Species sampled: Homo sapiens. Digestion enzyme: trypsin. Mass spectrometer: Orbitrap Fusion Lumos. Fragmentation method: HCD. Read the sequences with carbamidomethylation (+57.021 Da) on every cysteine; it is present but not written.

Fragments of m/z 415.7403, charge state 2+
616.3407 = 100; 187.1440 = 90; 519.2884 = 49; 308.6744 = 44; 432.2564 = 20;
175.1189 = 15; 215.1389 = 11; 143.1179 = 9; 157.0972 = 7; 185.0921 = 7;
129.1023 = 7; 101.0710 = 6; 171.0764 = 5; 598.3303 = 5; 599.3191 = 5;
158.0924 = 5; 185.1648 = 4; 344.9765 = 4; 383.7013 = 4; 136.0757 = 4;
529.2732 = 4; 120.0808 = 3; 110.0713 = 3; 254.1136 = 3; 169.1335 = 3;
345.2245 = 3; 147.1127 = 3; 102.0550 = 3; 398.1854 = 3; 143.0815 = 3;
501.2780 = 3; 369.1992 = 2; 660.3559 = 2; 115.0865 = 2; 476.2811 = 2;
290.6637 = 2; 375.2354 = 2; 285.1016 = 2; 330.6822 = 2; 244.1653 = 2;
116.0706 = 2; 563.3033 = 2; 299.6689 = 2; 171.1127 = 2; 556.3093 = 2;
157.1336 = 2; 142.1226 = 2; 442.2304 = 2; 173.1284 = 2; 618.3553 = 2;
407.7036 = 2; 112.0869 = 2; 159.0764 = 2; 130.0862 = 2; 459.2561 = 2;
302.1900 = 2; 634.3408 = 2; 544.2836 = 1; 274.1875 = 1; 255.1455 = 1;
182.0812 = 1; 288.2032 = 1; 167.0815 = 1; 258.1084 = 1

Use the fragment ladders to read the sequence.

The precursor ion at m/z 415.7403 carries charge 2+, so its neutral mass is 829.466 Da.

y fragments, read from the C-terminus, starting with one water and one proton (19.018):
y1 175.1189: +156.1011 = R
y2 288.2032: +113.0843 = L/I
y3 345.2245: +57.0213 = G
y4 432.2564: +87.0319 = S
y5 519.2884: +87.0320 = S
y6 616.3407: +97.0523 = P
How far from the last y ion to MH+? 214.13 = perhaps L/I + T (order unknown)

These steps get as far as <214.13>PSSGLR, leaving the gaps open. L = Leu or Ile.

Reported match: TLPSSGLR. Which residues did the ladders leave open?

Gap 214.13 -> TL (214.132)
Whole peptide: calculated 829.466 Da, measured 829.466.

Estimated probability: 0.99
Identified fragments:
175.1189 → y1
288.2032 → y2
345.2245 → y3
432.2564 → y4
519.2884 → y5
616.3407 → y6
308.6744 → y6 2+
215.1389 → b2
158.0924 → y1-NH3
501.2780 → y5-H2O
598.3303 → y6-H2O
599.3191 → y6-NH3
299.6689 → y6-H2O 2+
187.1440 → a2
143.1179 → int GL-CO
157.0972 → int PS-CO
167.0815 → int PS-H2O
171.1127 → int GL
185.0921 → int PS
442.2304 → int PSSGL
112.0869 → immonium R-NH3